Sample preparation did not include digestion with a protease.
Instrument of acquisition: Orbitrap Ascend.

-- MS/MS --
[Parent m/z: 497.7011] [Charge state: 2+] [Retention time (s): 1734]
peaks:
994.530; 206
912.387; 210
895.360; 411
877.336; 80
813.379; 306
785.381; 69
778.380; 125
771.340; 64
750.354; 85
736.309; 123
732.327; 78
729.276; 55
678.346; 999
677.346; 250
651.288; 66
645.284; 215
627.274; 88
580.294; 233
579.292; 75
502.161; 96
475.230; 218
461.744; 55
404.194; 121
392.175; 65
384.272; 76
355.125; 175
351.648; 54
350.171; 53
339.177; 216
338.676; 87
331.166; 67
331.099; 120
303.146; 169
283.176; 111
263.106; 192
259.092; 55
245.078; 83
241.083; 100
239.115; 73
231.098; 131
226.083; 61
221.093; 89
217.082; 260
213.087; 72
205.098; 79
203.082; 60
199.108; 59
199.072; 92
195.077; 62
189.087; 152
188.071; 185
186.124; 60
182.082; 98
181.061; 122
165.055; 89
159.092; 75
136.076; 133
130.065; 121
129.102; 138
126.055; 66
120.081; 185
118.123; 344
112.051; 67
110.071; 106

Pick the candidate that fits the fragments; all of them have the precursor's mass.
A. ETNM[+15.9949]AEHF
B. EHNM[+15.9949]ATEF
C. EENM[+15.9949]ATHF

Best fit: C
Matching the b and y ions to the spectrum gives 2 for A, 0 for B and 5 for C.

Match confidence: high, 99%
Ion assignments: 303.146 y_2 | 404.194 y_3 | 475.230 y_4 | 736.309 y_6 | 259.092 b_2 | 241.083 b_2-H2O | 355.125 b_3-H2O | 502.161 b_4-H2O | 231.098 a_2 | 110.071 H immonium | 120.081 F immonium